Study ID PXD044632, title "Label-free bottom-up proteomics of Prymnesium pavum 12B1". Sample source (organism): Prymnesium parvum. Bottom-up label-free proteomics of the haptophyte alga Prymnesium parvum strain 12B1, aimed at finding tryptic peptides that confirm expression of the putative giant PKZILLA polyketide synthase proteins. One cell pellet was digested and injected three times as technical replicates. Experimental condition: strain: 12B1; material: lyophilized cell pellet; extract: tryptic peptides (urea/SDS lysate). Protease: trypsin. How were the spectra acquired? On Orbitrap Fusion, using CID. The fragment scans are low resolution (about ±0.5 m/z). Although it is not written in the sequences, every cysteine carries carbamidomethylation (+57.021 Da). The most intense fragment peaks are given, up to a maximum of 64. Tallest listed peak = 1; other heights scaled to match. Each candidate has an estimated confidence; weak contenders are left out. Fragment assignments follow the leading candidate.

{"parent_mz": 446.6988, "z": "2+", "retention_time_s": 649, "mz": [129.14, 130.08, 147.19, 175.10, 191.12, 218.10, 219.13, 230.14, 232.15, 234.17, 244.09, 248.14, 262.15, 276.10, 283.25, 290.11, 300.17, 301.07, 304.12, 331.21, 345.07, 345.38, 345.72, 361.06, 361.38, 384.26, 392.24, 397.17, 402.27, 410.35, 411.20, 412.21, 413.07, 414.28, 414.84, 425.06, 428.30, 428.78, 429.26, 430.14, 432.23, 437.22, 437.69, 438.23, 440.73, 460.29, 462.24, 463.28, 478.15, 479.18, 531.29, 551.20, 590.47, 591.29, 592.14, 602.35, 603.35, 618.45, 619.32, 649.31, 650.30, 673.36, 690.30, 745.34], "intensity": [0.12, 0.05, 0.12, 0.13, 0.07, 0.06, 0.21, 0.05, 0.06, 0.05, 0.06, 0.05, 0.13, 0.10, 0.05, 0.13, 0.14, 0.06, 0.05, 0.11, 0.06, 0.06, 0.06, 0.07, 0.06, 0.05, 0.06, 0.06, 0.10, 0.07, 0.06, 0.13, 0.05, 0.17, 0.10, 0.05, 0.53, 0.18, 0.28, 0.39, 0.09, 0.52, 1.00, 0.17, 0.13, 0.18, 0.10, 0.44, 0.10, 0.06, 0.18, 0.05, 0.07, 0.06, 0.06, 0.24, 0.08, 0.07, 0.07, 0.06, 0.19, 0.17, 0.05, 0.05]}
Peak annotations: {"y1 +R": 175.10, "y2 +G": 232.15, "y3 +C": 392.24, "y4 +A": 463.28, "y6 +SV": 649.31, "b2 +GA": 129.14, "b3 +D": 244.09, "b4 +S": 331.21, "b5 +V": 430.14, "b5-H2O": 412.21, "a5": 402.27, "a8": 690.30, "precursor-H2O++": 437.69, "b5-H2O isotope": 413.07}
Ranked matches:
1. GADSVACGR - 99%
PTMs: only the fixed ones
Elemental formula: C33H57N13O14S
Error: -4.3 ppm
Intensity explained: 32%
Bond coverage: 7 of 8
Protein match: FMN hydroxy acid dehydrogenase domain-containing protein (AB1Y20_012453, A0AB34ILC0)
Position in protein: 453-461